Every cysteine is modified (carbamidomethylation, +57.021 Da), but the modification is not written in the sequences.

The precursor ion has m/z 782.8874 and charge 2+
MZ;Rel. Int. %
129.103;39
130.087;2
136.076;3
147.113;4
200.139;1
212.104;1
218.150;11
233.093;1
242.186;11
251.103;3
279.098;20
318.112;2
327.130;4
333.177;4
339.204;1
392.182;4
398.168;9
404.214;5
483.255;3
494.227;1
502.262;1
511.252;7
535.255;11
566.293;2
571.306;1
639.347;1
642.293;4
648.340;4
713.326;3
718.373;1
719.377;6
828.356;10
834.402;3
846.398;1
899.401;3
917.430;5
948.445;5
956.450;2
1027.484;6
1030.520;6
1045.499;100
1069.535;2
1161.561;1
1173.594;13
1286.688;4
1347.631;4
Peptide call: YDLKPNDAIMADAK (0.99)
Mods: none
Molecular formula: C68H109N17O23S
Calculated monoisotopic mass: 1563.7603 Da
Precursor mass error: -0.0 ppm
Backbone bonds with an ion: 12 of 13
From protein: Adenosine kinase (LOC113503681, A0A7E5WMF2)
Protein positions: 60-73
Matched peaks: 147.113 y1+, 218.150 y2+, 333.177 y3+, 404.214 y4+, 535.255 y5+, 648.340 y6+, 719.377 y7+, 834.402 y8+, 948.445 y9+, 1045.499 y10+, 1173.594 y11+, 1286.688 y12+, 279.098 b2+, 392.182 b3+, 846.398 b7+, 917.430 b8+, 1030.520 b9+, 1161.561 b10+, 1347.631 b12+, 129.103 y1-H2O+, 130.087 y1-NH3+, 200.139 y2-H2O+, 1027.484 y10-H2O+, 502.262 b4-H2O+, 251.103 a2+, 212.104 int PN, 242.186 int LK, 318.112 int MAD, 327.130 int PND, 398.168 int PNDA, 511.252 int PNDAI, 642.293 int PNDAIM, 136.076 imm(Y)

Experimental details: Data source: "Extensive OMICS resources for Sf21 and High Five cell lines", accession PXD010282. Species listed for the study: Spodoptera frugiperda and Trichoplusia ni. Sample details: strain: High Five; material: cells; extract: tryptic peptides, high pH reversed-phase prefractionated; method: MaxQuant Andromeda peak list, HCD FTMS. Proteolytic enzyme: trypsin. The software merged each recognised isotope cluster into one peak at charge 1.